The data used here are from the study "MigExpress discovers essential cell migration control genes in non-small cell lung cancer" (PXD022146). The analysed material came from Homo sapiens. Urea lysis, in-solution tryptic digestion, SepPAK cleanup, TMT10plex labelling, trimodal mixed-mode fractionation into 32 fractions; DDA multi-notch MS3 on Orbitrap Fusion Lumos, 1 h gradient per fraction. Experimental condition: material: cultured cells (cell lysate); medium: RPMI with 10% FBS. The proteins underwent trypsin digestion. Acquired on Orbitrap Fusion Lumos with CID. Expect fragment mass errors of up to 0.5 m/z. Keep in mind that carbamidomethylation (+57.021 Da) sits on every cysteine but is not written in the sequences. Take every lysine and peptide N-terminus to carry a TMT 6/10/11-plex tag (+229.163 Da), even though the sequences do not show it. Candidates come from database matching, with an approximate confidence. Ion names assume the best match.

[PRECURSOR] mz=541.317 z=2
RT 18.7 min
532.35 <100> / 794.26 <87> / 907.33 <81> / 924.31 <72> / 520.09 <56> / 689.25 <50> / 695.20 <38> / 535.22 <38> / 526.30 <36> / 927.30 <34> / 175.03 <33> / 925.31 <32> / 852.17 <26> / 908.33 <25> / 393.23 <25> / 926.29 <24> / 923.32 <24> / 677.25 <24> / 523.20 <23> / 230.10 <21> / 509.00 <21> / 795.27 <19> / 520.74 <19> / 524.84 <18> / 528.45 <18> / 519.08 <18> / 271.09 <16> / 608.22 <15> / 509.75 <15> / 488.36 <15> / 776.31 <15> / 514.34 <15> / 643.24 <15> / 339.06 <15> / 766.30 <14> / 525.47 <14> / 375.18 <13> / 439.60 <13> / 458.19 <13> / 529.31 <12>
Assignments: 175.03 y1 | 689.25 y6 | 393.23 b1 | 608.22 b3 | 695.20 b4 | 794.26 b5 | 907.33 b6 | 271.09 y2-NH3 | 677.25 b4-H2O | 776.31 b5-H2O | 766.30 a5 | 532.35 prec-H2O^2 | 795.27 b5+i | 908.33 b6+i
Match: YSQSVIR
Reliability: probable
Other candidates: none
Mods: only the fixed ones
Elemental formula: C45[13C]4H81N12[15N]O14
Intensity explained: 47%
Cleavages seen: 5 of 6
Protein: Glutamine and serine-rich protein 1 (QSER1, Q2KHR3)
Position in protein: 606-612